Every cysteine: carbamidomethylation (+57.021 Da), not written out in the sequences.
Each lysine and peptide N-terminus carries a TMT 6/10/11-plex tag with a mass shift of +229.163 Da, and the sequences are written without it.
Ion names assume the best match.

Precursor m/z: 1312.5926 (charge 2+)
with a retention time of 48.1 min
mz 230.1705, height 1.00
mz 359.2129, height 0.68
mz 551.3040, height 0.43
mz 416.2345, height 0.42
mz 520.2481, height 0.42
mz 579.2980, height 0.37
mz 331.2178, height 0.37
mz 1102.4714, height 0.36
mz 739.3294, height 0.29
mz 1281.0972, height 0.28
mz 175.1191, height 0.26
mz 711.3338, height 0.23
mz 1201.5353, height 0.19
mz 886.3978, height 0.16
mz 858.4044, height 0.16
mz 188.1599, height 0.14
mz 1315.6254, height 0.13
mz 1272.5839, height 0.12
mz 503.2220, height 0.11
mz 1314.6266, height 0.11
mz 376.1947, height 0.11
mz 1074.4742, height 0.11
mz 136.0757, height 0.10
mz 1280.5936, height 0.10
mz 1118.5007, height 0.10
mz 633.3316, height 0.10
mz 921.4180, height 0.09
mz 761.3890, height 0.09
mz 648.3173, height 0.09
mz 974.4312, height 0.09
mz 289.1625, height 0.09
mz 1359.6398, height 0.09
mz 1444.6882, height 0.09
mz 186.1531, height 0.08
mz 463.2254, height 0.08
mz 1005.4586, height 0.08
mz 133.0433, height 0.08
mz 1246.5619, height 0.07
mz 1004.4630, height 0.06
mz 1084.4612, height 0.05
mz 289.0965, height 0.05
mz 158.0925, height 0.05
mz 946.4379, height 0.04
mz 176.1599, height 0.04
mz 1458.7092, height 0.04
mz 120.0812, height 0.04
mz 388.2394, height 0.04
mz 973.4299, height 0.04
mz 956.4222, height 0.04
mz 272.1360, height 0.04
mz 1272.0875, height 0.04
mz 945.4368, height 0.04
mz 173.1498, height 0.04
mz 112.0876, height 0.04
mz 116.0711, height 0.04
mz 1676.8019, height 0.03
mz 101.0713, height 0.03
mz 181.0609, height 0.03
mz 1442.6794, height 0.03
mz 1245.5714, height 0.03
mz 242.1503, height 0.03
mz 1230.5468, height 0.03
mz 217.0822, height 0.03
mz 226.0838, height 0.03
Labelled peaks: y1+ (175.12), y2+ (289.16), y3+ (376.19), y4+ (463.23), y5+ (520.25), y6+ (633.33), y7+ (761.39), y8+ (921.42), b1+ (359.21), b2+ (416.23), b3+ (579.30), b4+ (739.33), b5+ (886.40), b6+ (973.43), b7+ (1102.47), b8+ (1201.54), b9+ (1314.63), b10+ (1442.68), y1-NH3+ (158.09), y2-NH3+ (272.14), y5-NH3+ (503.22), y9-CH4SO+ (1004.46), y10-CH4SO+ (1118.50), y11-CH4SO+ (1246.56), y12-CH4SO+ (1359.64), y13-CH4SO+ (1458.71), b7-H2O+ (1084.46), a1+ (331.22), a2+ (388.24), a3+ (551.30), a4+ (711.33), a5+ (858.40), a6+ (945.44), a7+ (1074.47), prec-CH4SO++ (1280.59), internal SE (217.08), internal LQ (242.15), internal CQ (289.10), Imm-Q (101.07), Imm-R-NH3 (112.09), Imm-F (120.08), Imm-C(cam) (133.04), Imm-Y (136.08), cleaved tag (230.17), a6+ isotope (946.44), prec-CH4SO++ isotope (1281.10), b9+ isotope (1315.63)
Best candidate: EGYCFSEVLQNM(ox)CQIGSSNR
Confidence: 0.99
Close rivals: nothing close
PTMs: oxidation on M12
Elemental formula: C105[13C]4H171N30[15N]O38S3
Share of listed intensity explained: 88%
From protein: Fibrillin-1 (Fbn1, Q61554)
Location: 2338-2357
Protein's organism: Mus musculus
Neutral mass: 2623.171 Da
Order not shown by the fragments: N11-M12

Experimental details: The sample derives from Mus musculus. Experimental condition: strain: C57BL/6 background; material: tibialis anterior muscle; health: mixed: healthy and Duchenne muscular dystrophy models; multiplexed genotypes: wild type, mdx, mdx52 (3 mice each); fraction: IEF fraction 45. Proteins were cut into peptides with trypsin. Run on Q Exactive, fragmented with HCD.